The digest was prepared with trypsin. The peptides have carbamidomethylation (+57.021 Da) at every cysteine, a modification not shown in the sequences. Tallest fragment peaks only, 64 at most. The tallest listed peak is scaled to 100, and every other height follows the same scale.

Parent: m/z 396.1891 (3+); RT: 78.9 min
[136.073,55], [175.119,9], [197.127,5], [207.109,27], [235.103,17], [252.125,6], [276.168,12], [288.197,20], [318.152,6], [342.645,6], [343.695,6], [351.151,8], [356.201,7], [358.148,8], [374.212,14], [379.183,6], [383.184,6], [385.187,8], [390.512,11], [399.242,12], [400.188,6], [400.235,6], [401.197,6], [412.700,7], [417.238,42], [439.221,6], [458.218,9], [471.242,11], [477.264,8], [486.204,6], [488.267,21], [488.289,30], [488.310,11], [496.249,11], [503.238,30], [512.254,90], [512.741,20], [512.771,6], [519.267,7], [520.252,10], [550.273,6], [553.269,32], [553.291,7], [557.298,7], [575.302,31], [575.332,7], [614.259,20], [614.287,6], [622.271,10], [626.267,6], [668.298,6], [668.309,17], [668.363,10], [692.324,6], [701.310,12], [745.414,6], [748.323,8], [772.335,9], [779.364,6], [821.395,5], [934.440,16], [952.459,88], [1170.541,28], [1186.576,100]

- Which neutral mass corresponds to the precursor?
  1185.545 Da, obtained as 3 × (m/z − 1.00728).

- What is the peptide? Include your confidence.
  YAQRN(deam)GGYTR, probability 99%

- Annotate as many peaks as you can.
  immonium Y (136.073), y1 (175.119), a2 (207.109), b2 (235.103), y2 (276.168), int(AQR) (356.201), parent-NH3+++ (390.512), y7++ (412.700), y4 (496.249), y9-H2O++ (503.238), y9++ (512.254), b4 (519.267), y5 (553.269), y6 (668.298), b7 (748.323), y8-H2O (934.440), y8 (952.459)

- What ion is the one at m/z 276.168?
  The signal at m/z 276.168 corresponds to y2, namely the last 2 residues (TR), charge 1+.

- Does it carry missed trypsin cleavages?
  Missed cleavage count: 1; located after R4.